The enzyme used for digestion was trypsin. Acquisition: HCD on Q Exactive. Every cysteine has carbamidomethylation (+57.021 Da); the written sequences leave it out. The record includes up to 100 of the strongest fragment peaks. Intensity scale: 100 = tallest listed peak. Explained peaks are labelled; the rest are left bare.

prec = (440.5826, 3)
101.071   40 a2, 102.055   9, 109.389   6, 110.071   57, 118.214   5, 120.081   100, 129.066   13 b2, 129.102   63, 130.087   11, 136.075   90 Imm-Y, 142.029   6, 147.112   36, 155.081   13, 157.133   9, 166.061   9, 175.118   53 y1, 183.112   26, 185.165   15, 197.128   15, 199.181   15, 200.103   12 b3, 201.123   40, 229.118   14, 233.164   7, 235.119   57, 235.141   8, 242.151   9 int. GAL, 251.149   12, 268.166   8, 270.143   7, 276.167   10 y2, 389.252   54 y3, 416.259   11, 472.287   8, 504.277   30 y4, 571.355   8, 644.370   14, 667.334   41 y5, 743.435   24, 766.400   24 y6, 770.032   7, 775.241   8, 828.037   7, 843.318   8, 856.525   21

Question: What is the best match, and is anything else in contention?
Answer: GAAGALLVYDITR, 99%